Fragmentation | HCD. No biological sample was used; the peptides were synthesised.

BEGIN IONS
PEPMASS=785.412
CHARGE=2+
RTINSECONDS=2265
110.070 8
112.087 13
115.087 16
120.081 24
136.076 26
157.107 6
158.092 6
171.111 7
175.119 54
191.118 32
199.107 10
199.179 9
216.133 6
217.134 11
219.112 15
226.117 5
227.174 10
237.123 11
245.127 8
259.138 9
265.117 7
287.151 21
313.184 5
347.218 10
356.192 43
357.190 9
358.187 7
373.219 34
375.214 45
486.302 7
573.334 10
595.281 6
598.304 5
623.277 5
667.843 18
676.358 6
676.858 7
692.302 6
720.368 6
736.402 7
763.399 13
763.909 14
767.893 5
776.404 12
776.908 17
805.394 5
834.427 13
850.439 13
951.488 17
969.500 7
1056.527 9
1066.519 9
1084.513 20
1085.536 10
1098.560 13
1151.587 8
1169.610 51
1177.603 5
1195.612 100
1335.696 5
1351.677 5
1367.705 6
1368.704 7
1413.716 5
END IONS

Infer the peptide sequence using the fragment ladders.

Precursor record: m/z 785.412 | charge 2+ | neutral mass 1568.809 Da.

y ladder (C-terminus first), start = water + proton (19.018):
y1 175.119: +156.101 = R
y3 373.219: +198.100 = perhaps P + T (order unknown)
y4 486.302: +113.083 = L/I
y5 573.334: +87.032 = S
y6 736.402: +163.068 = Y
y7 850.439: +114.037 = N
y8 951.488: +101.049 = T
y9 1098.560: +147.072 = F
y10 1195.612: +97.052 = P
Beyond the last y ion, up to the whole peptide (MH+): 374.20 = a gap that this step does not resolve

b-ion series, N-terminus onward, starting at 1.007 (a proton):
b2 219.112: +218.105 = perhaps A + F (order unknown)
b3 375.214: +156.102 = R
b ion 834.427: +459.213 = a gap that this step does not resolve
b ion 1084.513: +250.086 = perhaps S + Y (order unknown)

Putting the steps together: <gap 218.105>RPFTNYSL<gap 198.100>R. This is not a full sequence. L stands for leucine or isoleucine, which have the same mass.

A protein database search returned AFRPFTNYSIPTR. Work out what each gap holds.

218.105: AF, 218.106 by calculation
198.100: PT, 198.100 by calculation
Total: 1568.810 Da calculated, 1568.809 Da from the precursor.

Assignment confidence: 99%
Peak assignments: {"imm R-NH3": 112.087, "imm F": 120.081, "imm Y": 136.076, "y1-H2O": 157.107, "y1-NH3": 158.092, "internal PT-CO": 171.111, "y1": 175.119, "a2": 191.118, "internal PT": 199.107, "internal PF-CO": 217.134, "b2": 219.112, "internal PF": 245.127, "y2-NH3": 259.138, "a3": 347.218, "y3-NH3": 356.192, "b3-NH3": 358.187, "y3": 373.219, "b3": 375.214, "y4": 486.302, "y5": 573.334, "y10 2+": 598.304, "internal PFTNY": 623.277, "y11-NH3 2+": 667.843, "y11 2+": 676.358, "y11 2+ 13C": 676.858, "y6": 736.402, "parent-H2O 2+": 776.404, "parent-H2O 2+ 13C": 776.908, "b7": 834.427, "y7": 850.439, "y8": 951.488, "a9": 1056.527, "b9-H2O": 1066.519, "b9": 1084.513, "y9": 1098.560, "y10-H2O": 1177.603, "y10": 1195.612}